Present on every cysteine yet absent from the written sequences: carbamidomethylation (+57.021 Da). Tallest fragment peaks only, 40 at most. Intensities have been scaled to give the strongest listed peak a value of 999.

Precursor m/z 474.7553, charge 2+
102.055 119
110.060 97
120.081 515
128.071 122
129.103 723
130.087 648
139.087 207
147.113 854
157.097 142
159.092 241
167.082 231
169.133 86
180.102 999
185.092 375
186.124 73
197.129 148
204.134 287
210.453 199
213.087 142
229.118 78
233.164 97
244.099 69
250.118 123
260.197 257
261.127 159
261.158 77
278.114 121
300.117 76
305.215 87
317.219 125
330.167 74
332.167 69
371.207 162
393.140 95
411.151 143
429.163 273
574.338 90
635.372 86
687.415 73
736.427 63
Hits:
- [Delta:H(2)C(2)]-EGTDLFLK [85%]
Modifications: an acetaldehyde adduct on the N-terminus | Calculated monoisotopic mass: 947.4964 Da | Mass error: -0.4 ppm | Share of listed intensity explained: 54% | Neutral mass: 947.496 Da
What each peak is: 147.113 = y1 | 260.197 = y2 | 635.372 = y5 | 736.427 = y6 | 213.087 = b2 | 429.163 = b4 | 129.103 = y1-H2O | 130.087 = y1-NH3 | 411.151 = b4-H2O | 128.071 = a1 | 185.092 = a2 | 229.118 = int. DL | 233.164 = int. LF-CO | 261.158 = int. LF | 330.167 = int. TDL | 102.055 = imm E | 120.081 = imm F

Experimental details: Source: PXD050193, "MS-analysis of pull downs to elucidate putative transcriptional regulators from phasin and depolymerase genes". Sample from Cupriavidus necator H16. Sample conditions: strain: Re2058/pCB113 (derived from H16); material: promoter pull-down eluate from crude protein extract; medium: mineral salts medium with canola oil and urea; treatment: promoter DNA pull-down. The sample was digested using trypsin. Recorded on Q Exactive HF. Peaks come from MaxQuant's processed lists, in which most multiply charged fragments are given as 1+.